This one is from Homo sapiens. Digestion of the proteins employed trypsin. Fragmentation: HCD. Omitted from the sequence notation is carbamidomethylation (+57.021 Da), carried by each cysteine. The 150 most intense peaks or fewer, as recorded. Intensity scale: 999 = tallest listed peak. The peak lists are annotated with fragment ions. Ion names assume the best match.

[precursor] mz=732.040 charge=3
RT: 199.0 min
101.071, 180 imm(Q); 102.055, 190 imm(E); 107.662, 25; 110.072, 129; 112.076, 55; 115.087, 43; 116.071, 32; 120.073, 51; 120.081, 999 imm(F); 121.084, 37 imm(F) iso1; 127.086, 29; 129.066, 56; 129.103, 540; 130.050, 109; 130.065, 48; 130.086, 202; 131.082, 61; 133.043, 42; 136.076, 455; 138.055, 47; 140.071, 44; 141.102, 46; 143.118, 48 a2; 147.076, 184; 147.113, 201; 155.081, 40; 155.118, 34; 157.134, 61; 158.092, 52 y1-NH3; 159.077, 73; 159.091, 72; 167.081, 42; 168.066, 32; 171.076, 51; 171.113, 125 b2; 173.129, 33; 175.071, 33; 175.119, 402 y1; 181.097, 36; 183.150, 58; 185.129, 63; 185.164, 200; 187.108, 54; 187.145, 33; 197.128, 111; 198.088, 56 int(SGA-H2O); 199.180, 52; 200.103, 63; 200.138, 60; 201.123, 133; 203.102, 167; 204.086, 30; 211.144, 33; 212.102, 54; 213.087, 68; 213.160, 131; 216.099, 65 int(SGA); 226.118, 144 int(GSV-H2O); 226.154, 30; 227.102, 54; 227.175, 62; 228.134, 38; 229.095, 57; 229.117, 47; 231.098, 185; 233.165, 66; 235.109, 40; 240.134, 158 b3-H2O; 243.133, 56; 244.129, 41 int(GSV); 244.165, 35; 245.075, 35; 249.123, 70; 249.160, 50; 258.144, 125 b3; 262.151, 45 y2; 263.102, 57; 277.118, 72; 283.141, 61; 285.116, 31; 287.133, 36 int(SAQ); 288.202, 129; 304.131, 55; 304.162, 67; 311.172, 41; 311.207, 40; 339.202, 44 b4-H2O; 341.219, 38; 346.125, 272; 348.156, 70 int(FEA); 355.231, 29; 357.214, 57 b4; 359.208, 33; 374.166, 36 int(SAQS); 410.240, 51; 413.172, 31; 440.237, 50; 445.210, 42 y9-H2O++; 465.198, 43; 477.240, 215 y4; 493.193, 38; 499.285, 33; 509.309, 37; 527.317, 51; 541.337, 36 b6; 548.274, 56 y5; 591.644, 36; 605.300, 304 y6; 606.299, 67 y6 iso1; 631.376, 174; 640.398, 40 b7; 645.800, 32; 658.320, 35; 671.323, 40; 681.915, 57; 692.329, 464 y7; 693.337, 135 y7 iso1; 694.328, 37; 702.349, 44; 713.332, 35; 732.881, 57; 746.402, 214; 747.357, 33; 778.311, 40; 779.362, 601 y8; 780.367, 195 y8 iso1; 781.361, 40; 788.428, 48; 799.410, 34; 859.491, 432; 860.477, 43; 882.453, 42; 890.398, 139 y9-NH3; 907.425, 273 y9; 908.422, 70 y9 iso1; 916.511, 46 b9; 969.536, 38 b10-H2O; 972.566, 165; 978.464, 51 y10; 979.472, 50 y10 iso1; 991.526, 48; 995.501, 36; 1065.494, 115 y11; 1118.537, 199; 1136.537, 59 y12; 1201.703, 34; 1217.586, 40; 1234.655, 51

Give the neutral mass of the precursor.
Multiplying (m/z − 1.00728) by 3 gives a neutral mass of 2193.098 Da.

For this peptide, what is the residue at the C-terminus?
It is arginine (R).

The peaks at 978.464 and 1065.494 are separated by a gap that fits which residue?
A difference of 87.030 is observed; it matches serine (S), residue mass 87.032.

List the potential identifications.
- IGSVLAVFEAAASAQSSGASQSR (almost certain)

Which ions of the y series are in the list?
y1, y2, y4, y5, y6, y7, y8, y9, y10, y11 and y12.

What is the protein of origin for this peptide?
RNA polymerase II subunit A C-terminal domain phosphatase (CTDP1, Q9Y5B0), residues 45 to 67.

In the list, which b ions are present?
b2, b3, b4, b6, b7 and b9.